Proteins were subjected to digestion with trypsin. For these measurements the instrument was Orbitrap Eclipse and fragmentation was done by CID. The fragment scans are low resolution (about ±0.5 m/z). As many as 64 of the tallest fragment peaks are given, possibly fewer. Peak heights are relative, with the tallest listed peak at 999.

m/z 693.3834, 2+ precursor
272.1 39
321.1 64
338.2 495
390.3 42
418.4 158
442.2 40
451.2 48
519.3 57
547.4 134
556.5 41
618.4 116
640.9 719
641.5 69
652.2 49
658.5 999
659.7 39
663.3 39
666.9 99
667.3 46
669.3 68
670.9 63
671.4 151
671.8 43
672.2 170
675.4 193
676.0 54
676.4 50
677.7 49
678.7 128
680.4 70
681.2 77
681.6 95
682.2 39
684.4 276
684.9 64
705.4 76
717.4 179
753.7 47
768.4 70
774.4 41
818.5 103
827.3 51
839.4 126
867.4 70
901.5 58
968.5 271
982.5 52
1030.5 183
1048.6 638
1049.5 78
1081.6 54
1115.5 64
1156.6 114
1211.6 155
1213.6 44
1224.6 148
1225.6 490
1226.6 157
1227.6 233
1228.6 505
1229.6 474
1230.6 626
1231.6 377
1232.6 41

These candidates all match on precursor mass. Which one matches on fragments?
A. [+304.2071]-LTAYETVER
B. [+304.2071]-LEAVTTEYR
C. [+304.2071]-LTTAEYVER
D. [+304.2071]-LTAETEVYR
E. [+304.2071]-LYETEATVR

Choose B, [+304.2071]-LEAVTTEYR. Series b and y, matched ions: 6 for A, 12 for B, 5 for C, 8 for D and 5 for E.

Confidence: near certain, 99%
Fragment matches:
338.2	y(2)
669.3	y(5)
768.4	y(6)
839.4	y(7)
968.5	y(8)
418.4	b(1)
547.4	b(2)
618.4	b(3)
717.4	b(4)
818.5	b(5)
1048.6	b(7)
1211.6	b(8)
321.1	y(2)-NH3
652.2	y(5)-NH3
901.5	b(6)-H2O
1030.5	b(7)-H2O
390.3	a(1)
519.3	a(2)
684.4	parent-H2O++
1049.5	b(7) iso1